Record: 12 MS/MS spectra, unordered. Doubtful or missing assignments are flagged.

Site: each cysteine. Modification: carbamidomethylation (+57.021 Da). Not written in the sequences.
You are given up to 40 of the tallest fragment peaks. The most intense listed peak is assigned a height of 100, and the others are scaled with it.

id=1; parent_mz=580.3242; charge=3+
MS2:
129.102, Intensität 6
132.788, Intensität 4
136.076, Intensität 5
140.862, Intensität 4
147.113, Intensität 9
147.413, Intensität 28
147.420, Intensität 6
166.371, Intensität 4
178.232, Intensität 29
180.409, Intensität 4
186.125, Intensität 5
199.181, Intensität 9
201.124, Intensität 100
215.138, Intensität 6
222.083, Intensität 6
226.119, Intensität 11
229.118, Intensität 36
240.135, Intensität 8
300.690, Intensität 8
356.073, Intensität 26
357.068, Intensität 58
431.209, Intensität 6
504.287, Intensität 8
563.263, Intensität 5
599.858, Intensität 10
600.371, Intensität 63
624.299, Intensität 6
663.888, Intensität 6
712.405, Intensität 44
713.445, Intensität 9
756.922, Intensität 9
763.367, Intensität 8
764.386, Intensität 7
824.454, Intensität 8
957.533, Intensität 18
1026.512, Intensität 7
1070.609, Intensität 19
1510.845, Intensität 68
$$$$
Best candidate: DLSPQKIEDIPKVEK, 99%
Protein's organism: Trichoplusia ni
Explained peaks: 147.113 y1+, 600.371 y5+, 300.690 y5++, 713.445 y6+, 957.533 y8+, 1070.609 y9+, 599.858 y10++, 663.888 y11++, 712.405 y12++, 1510.845 y13+, 504.287 y13+++, 229.118 b2+, 1026.512 b9+, 129.102 y1-H2O+, 201.124 a2+, 226.119 int. PQ

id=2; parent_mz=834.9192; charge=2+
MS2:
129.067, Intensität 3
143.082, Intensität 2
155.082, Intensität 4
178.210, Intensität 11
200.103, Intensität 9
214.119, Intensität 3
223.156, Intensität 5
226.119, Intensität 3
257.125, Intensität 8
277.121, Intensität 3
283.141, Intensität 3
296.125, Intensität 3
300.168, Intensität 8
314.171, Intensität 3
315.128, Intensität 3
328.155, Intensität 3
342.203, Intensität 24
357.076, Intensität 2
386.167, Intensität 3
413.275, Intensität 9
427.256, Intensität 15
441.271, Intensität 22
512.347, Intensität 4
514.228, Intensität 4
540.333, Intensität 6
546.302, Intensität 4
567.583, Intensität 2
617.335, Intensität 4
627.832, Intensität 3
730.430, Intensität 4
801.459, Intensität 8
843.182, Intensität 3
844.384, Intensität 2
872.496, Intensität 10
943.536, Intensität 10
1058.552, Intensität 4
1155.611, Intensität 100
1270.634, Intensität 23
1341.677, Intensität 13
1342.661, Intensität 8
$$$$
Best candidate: GAAGAADPDAAALAAATGAR, 99%
Protein's organism: Trichoplusia ni
Explained peaks: 546.302 y6+, 617.335 y7+, 730.430 y8+, 801.459 y9+, 872.496 y10+, 943.536 y11+, 1058.552 y12+, 1155.611 y13+, 1270.634 y14+, 1341.677 y15+, 129.067 b2+, 200.103 b3+, 257.125 b4+, 328.155 b5+, 514.228 b7+, 300.168 a5+, 143.082 int. AA, 214.119 int. AAA, 315.128 int. GAAD

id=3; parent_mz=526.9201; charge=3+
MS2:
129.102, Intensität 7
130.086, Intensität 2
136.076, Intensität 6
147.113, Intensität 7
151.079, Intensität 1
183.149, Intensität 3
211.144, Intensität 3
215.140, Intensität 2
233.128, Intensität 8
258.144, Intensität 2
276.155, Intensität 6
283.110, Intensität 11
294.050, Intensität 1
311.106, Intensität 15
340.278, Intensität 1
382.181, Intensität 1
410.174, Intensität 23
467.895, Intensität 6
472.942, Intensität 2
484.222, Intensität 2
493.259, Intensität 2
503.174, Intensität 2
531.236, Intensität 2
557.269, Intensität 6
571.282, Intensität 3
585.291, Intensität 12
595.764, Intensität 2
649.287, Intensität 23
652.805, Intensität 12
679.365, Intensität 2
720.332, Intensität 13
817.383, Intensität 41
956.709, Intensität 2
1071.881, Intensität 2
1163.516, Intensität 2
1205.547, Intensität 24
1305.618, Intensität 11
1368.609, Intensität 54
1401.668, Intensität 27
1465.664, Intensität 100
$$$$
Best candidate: LPYGERVDPM[+15.9949]EEK, 99%
Protein's organism: Spodoptera frugiperda
Explained peaks: 147.113 y1+, 276.155 y2+, 649.287 y5+, 1205.547 y10+, 1368.609 y11+, 1465.664 y12+, 211.144 b2+, 129.102 y1-H2O+, 130.086 y1-NH3+, 258.144 y2-H2O+, 585.291 y5-CH4SO+, 1401.668 y12-CH4SO+, 183.149 a2+, 136.076 Imm-Y

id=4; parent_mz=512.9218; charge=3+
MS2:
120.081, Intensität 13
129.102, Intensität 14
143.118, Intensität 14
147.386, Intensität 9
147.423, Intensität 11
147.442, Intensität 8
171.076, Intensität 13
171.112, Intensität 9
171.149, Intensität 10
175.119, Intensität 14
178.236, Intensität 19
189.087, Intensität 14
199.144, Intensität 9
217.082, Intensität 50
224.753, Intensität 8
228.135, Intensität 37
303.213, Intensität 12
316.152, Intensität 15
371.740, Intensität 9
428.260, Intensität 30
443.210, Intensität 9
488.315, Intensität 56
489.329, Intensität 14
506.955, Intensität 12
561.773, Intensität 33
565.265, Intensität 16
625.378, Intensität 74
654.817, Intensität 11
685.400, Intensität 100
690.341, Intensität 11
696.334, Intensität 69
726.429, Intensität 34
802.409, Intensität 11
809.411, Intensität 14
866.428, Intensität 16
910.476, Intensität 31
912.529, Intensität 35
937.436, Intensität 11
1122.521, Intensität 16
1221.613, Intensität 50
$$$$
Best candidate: TDVVANAMM[+15.9949]AVDRK, 55%; or TDVVANAM[+15.9949]MAVDRK, 35%
Too few site-determining ions to place the modification firmly.
Protein's organism: Trichoplusia ni
Explained peaks (best match): 303.213 y2+, 866.428 y7+, 1122.521 y10+, 561.773 y10++, 1221.613 y11+, 217.082 b2+, 316.152 b3+, 129.102 y1-H2O+, 189.087 a2+

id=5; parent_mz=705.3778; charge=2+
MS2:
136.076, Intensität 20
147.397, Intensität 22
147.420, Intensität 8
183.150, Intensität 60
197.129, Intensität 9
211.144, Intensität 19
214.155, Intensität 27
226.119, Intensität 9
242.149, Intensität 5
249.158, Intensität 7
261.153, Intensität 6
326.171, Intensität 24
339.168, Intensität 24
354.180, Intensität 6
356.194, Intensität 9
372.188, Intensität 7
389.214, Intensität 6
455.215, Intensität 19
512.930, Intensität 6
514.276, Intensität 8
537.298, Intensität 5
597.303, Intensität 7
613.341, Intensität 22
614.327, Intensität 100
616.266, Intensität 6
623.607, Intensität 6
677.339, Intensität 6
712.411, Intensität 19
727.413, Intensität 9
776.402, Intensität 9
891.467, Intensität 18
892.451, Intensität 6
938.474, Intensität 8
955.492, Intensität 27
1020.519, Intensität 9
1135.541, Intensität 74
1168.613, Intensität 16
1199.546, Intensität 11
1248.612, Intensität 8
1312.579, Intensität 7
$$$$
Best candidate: QLNVNNLPQQNK, 99%
Protein's organism: Trichoplusia ni
Explained peaks: 261.153 y2+, 389.214 y3+, 614.327 y5+, 727.413 y6+, 955.492 y8+, 1168.613 y10+, 242.149 b2+, 356.194 b3+, 372.188 y3-NH3+, 597.303 y5-NH3+, 938.474 y8-NH3+, 339.168 b3-NH3+, 214.155 a2+, 354.180 int. PQQ

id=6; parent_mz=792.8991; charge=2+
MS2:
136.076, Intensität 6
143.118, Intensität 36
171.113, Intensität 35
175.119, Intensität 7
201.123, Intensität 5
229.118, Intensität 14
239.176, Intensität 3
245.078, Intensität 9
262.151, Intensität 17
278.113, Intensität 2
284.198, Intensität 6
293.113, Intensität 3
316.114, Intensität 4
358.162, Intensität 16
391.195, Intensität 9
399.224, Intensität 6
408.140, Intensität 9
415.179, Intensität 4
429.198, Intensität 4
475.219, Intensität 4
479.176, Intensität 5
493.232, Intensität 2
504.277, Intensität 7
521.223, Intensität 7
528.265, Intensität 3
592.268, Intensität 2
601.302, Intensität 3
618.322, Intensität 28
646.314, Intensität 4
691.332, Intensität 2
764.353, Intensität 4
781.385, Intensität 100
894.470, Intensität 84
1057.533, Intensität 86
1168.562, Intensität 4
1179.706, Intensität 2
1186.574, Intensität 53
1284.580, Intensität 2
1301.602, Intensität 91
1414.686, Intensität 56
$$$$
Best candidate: AVLDEYIYNLESR, 99%
Protein's organism: Trichoplusia ni
Explained peaks: 175.119 y1+, 262.151 y2+, 391.195 y3+, 504.277 y4+, 618.322 y5+, 781.385 y6+, 894.470 y7+, 1057.533 y8+, 1186.574 y9+, 1301.602 y10+, 1414.686 y11+, 171.113 b2+, 284.198 b3+, 399.224 b4+, 528.265 b5+, 691.332 b6+, 764.353 y6-NH3+, 1168.562 y9-H2O+, 1284.580 y10-NH3+, 143.118 a2+, 201.123 int. LD-CO, 229.118 int. LD, 245.078 int. DE, 278.113 int. YN, 293.113 int. EY, 358.162 int. LDE, 408.140 int. DEY, 521.223 int. LDEY, 136.076 Imm-Y

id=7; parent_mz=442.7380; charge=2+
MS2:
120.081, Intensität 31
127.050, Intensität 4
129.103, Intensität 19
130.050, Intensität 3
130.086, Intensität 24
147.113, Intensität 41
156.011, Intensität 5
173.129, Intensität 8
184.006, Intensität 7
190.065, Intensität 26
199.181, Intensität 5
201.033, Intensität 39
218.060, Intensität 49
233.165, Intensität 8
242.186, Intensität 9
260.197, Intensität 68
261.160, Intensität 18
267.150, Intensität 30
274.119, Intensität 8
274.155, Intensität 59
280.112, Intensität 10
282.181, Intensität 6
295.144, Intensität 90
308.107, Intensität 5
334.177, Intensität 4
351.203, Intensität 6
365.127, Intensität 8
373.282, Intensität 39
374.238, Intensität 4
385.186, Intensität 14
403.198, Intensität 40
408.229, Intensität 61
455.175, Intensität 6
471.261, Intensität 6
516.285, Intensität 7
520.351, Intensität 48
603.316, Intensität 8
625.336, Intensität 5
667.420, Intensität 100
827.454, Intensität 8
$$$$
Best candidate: GCFFLLK, 99%
Explained peaks: 147.113 y1+, 260.197 y2+, 373.282 y3+, 520.351 y4+, 667.420 y5+, 827.454 y6+, 218.060 b2+, 365.127 b3+, 129.103 y1-H2O+, 130.086 y1-NH3+, 242.186 y2-H2O+, 190.065 a2+, 233.165 int. FL-CO, 261.160 int. FL, 267.150 int. FF-CO, 280.112 int. CF-CO, 295.144 int. FF, 308.107 int. CF, 408.229 int. FFL, 455.175 int. CFF, 120.081 Imm-F

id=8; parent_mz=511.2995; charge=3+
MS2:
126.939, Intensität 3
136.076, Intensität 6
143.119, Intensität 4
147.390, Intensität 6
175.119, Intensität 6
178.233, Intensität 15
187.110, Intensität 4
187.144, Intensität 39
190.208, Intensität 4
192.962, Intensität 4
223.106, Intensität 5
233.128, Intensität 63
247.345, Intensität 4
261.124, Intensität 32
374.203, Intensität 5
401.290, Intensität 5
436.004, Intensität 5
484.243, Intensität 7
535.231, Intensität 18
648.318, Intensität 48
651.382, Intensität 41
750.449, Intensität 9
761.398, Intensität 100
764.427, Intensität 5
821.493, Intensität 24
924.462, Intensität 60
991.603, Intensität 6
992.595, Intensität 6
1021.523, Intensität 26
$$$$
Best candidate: TIPTQGLAVSYIIR, 90%
Explained peaks: 175.119 y1+, 401.290 y3+, 651.382 y5+, 750.449 y6+, 821.493 y7+, 991.603 y9+, 764.427 b8-H2O+, 187.144 a2+, 136.076 Imm-Y

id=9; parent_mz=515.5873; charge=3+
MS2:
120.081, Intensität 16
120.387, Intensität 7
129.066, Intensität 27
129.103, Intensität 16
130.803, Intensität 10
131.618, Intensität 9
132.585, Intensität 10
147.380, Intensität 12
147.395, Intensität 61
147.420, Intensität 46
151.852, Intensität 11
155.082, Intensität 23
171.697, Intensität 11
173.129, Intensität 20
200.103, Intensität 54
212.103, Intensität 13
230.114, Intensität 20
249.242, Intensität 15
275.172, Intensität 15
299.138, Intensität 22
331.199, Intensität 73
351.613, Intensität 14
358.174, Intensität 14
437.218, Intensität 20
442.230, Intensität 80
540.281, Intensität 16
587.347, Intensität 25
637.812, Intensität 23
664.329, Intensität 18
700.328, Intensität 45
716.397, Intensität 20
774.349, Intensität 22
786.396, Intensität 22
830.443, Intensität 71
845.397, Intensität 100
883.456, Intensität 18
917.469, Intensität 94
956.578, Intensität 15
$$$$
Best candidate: AGAASAASIASM[+15.9949]HQQK, 99%
Explained peaks: 275.172 y2+, 540.281 y4+, 774.349 y6+, 845.397 y7+, 637.812 y12++, 129.066 b2+, 200.103 b3+, 358.174 b5+, 129.103 y1-H2O+, 664.329 y13-H2O++, 700.328 y14-NH3++, 212.103 int. AAS-H2O, 230.114 int. AAS

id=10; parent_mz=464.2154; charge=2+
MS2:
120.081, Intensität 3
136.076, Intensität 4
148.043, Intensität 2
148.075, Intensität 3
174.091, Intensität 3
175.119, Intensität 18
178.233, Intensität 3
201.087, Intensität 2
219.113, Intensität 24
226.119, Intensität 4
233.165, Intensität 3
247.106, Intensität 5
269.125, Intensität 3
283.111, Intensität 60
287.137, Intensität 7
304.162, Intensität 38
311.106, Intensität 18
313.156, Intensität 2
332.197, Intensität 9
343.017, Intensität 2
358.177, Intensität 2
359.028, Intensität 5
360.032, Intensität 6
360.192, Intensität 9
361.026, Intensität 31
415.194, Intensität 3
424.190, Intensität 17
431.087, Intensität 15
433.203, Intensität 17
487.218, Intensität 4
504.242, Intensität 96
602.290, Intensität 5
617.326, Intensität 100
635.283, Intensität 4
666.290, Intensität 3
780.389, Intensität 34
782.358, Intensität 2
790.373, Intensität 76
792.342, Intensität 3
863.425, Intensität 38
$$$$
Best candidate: M[+15.9949]YIAEER, 99%
Explained peaks: 175.119 y1+, 304.162 y2+, 433.203 y3+, 504.242 y4+, 617.326 y5+, 780.389 y6+, 311.106 b2+, 424.190 b3+, 287.137 y2-NH3+, 415.194 y3-H2O+, 487.218 y4-NH3+, 247.106 b2-CH4SO+, 360.192 b3-CH4SO+, 283.111 a2+, 201.087 int. AE, 136.076 Imm-Y

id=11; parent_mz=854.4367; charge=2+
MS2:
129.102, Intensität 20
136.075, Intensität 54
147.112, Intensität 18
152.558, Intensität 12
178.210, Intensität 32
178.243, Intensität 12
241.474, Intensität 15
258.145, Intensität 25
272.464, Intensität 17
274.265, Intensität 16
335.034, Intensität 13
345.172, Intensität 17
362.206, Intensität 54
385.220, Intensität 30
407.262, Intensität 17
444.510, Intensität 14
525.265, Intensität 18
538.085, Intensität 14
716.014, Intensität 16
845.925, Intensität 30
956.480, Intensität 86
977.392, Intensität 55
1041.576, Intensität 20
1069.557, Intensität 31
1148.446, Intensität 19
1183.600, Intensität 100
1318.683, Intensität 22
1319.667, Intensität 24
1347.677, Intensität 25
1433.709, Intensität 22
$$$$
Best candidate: RLDEINTNLNYSQK, 99%
Protein's organism: Trichoplusia ni
Explained peaks: 147.112 y1+, 362.206 y3+, 525.265 y4+, 385.220 b3+, 956.480 b8+, 1069.557 b9+, 1183.600 b10+, 1433.709 b12+, 129.102 y1-H2O+, 258.145 y2-NH3+, 345.172 y3-NH3+, 845.925 prec-NH3++, 136.075 Imm-Y

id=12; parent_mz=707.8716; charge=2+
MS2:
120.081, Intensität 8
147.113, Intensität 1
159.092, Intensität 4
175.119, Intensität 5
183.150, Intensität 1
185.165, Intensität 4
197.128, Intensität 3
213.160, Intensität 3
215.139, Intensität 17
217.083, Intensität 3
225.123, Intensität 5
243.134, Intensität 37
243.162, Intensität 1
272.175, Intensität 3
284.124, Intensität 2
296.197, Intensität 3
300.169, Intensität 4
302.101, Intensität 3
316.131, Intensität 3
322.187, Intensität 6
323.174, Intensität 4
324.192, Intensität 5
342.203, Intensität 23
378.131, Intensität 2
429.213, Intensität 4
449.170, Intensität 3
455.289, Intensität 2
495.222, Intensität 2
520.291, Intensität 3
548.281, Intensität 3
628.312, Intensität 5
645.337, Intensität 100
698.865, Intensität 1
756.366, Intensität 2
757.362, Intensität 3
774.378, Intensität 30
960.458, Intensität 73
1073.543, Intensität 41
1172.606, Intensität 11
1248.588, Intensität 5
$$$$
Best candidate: ELVIWEPPEFR, 99%
Explained peaks: 175.119 y1+, 322.187 y2+, 548.281 y4+, 645.337 y5+, 323.174 y5++, 774.378 y6+, 960.458 y7+, 1073.543 y8+, 1172.606 y9+, 243.134 b2+, 342.203 b3+, 455.289 b4+, 628.312 y5-NH3+, 756.366 y6-H2O+, 225.123 b2-H2O+, 324.192 b3-H2O+, 215.139 a2+, 698.865 prec-H2O++, 185.165 int. LV-CO, 213.160 int. LV, 272.175 int. IW-CO, 300.169 int. IW, 316.131 int. WE, 429.213 int. IWE, 120.081 Imm-F, 159.092 Imm-W

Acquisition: Species listed for the study: Spodoptera frugiperda and Trichoplusia ni. The peptides result from digestion with trypsin. The peak lists were processed by MaxQuant, which moves fragments of known charge to their 1+ m/z.